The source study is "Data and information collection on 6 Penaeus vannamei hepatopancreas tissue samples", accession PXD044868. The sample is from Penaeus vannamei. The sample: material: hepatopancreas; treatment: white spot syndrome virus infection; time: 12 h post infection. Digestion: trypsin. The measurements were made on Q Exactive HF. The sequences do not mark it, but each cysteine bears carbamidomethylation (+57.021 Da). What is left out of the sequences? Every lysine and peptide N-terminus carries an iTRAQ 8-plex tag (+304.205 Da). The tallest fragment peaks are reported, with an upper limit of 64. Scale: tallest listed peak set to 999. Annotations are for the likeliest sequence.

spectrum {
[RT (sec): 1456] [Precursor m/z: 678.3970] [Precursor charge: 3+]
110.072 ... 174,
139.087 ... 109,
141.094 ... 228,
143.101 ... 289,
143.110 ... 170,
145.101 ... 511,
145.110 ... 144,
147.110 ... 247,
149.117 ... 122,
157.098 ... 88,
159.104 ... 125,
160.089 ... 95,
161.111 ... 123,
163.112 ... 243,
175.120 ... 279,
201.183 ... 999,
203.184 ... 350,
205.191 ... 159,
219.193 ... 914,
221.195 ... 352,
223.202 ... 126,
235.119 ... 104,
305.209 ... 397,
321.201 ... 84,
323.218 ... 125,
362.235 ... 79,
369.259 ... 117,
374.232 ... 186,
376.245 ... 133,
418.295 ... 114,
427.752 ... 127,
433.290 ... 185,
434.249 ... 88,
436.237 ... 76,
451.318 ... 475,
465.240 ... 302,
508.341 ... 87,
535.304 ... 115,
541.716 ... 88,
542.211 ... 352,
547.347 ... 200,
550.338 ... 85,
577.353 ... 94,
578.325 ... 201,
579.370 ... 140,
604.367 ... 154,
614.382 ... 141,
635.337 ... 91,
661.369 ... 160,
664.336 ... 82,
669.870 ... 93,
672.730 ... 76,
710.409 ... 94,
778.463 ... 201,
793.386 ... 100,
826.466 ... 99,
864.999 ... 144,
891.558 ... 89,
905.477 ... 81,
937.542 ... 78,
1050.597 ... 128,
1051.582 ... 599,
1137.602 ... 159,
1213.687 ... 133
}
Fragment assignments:
mz,ion
451.318,y1+
547.347,b4++
433.290,b2++
604.367,b5++
614.382,y2+
369.259,b1++
826.466,y4+
710.409,b7++
672.730,precursor-NH3+++
Match: KQIDNPDYK, probable, 85%
Modified residues: only the fixed ones; Molecular formula: C70[13C]21H149N22[15N]3O26; Precursor error: -1.4 ppm; Cleavages seen: 6 of 8; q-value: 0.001; Measured neutral mass: 2032.169 Da; Termini: one end was not made by the enzyme; Stretches of unproven order: I3-D4, P6-D7